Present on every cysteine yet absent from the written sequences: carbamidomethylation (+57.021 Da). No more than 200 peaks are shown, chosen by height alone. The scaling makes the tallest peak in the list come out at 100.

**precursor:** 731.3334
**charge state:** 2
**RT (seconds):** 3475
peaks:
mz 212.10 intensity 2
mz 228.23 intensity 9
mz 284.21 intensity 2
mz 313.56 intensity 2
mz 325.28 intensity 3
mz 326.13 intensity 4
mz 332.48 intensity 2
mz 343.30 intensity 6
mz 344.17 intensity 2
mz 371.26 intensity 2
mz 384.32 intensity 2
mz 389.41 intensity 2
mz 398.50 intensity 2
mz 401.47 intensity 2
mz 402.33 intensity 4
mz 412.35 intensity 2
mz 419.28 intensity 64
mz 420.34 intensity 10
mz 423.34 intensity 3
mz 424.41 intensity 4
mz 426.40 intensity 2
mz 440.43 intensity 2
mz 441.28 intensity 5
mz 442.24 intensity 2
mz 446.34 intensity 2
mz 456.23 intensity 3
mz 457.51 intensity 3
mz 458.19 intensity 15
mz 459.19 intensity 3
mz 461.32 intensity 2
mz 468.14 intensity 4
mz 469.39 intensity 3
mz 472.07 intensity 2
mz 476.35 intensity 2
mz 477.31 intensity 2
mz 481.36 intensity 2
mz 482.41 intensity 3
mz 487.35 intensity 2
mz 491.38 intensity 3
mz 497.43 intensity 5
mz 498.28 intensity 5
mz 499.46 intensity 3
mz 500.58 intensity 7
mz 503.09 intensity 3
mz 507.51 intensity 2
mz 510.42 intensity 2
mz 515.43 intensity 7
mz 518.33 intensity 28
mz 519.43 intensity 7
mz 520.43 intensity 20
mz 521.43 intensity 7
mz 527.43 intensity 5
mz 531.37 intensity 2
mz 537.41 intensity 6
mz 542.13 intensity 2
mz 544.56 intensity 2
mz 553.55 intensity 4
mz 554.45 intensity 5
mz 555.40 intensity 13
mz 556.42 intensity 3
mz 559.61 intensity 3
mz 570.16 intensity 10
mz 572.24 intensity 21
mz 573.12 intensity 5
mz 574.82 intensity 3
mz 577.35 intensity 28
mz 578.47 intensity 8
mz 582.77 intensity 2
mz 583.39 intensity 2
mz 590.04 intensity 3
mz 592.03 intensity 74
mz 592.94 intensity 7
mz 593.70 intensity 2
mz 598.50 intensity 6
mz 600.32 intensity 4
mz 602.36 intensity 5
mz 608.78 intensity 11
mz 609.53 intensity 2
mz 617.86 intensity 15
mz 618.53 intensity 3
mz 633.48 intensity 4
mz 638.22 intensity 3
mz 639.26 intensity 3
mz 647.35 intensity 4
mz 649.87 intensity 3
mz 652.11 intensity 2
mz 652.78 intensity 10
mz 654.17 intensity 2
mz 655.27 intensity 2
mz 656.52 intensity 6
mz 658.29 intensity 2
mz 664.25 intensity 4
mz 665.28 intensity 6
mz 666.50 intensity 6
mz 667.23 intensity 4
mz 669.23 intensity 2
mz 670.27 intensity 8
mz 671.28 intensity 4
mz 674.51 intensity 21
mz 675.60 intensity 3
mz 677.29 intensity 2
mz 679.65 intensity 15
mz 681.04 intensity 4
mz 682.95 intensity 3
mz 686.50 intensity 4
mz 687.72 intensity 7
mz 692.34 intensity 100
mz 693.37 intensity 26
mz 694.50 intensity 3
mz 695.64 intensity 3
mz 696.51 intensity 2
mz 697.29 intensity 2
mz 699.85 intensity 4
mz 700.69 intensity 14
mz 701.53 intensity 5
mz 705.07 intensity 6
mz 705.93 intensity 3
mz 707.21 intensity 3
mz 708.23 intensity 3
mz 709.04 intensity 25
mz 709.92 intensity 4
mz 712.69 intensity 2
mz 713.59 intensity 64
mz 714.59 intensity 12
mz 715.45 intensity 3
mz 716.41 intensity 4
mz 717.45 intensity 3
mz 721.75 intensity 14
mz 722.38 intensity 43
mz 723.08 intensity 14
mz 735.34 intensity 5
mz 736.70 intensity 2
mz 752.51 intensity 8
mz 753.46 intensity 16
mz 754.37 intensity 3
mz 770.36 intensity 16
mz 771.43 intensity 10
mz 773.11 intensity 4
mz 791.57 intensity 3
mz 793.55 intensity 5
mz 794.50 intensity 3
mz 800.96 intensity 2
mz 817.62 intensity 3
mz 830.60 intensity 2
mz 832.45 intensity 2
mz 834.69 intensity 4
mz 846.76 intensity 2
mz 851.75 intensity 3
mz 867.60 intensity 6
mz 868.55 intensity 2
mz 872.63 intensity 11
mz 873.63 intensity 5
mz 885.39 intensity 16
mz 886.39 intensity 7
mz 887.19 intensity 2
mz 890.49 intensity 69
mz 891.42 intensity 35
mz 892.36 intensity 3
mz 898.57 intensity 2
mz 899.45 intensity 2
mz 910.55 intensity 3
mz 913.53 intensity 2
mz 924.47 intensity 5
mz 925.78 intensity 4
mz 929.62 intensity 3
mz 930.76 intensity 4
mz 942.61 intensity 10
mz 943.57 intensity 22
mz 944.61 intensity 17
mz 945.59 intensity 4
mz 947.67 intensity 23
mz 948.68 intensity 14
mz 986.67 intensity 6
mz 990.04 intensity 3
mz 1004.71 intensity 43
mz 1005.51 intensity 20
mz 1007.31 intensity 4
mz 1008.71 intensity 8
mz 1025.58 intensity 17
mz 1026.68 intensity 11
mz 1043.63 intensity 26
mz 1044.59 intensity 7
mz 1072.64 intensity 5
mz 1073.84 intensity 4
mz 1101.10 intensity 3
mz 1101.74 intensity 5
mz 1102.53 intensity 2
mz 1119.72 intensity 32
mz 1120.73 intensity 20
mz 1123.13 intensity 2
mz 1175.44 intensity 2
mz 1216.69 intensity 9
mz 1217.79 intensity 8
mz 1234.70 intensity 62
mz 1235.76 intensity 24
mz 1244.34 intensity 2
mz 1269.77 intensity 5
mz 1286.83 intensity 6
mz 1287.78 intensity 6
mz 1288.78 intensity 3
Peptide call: NLDDGGPTN(deam)GTPFR
Posterior probability: 0.99
Modified residues: deamidation on N9; Molecular formula: C61H92N18O24; Mass error: -0.6 ppm; Intensity explained: 55%; Bonds covered: 11 of 13; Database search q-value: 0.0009; Protein match: Formimidoylglutamase (HNR31_003452, A0A7V9Z9P5); Protein positions: 158-171; Measured neutral mass: 1460.652 Da; Residues whose order the peaks leave open: N1-L2, P12-F13
Ions assigned: 419.28 (y3 +PFR), 520.43 (y4 +T), 577.35 (y5 +G), 692.34 (y6 +N(deam)), 793.55 (y7 +T), 890.49 (y8 +P), 947.67 (y9 +G), 1004.71 (y10 +G), 1119.72 (y11 +D), 1234.70 (y12 +D), 617.86 (y12(2+)), 228.23 (b2 +NL), 343.30 (b3 +D), 458.19 (b4 +D), 515.43 (b5 +G), 572.24 (b6 +G), 770.36 (b8 +PT), 885.39 (b9 +N(deam)), 942.61 (b10 +G), 1043.63 (b11 +T), 1287.78 (b13 +PF), 872.63 (y8-18), 929.62 (y9-18), 1216.69 (y12-18), 325.28 (b3-18), 441.28 (b4-17), 498.28 (b5-17), 555.40 (b6-17), 753.46 (b8-17), 924.47 (b10-18), 1025.58 (b11-18), 487.35 (a5), 674.51 (y13(2+) or y6-18), 722.38 (precursor-18(2+)), 420.34 (y3 isotope), 459.19 (b4 isotope), 521.43 (y4 isotope), 556.42 (b6-17 isotope), 573.12 (b6 isotope), 578.47 (y5 isotope), 693.37 (y6 isotope), 754.37 (b8-17 isotope), 771.43 (b8 isotope), 794.50 (y7 isotope), 886.39 (b9 isotope), 891.42 (y8 isotope), 948.68 (y9 isotope), 1005.51 (y10 isotope), 1026.68 (b11-18 isotope), 1044.59 (b11 isotope), 1120.73 (y11 isotope), 1217.79 (y12-18 isotope), 1235.76 (y12 isotope), 1288.78 (b13 isotope)

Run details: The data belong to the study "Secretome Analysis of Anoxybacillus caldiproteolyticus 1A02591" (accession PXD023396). Material from Thermaerobacillus caldiproteolyticus was analysed. Recorded for this sample: strain: 1A02591; material: culture supernatant (secretome); medium: casein medium (0.3% casein, 0.2% yeast extract, artificial seawater, pH 7.5); time: 12 h growth at 55°C; extract: TCA/acetone precipitated proteins, trypsin digest; genome: JAEILW000000000. Cleavage enzyme: trypsin. For these measurements the instrument was LTQ Orbitrap Elite and fragmentation was done by CID. Low-resolution MS/MS; allow 0.5 m/z on fragment masses.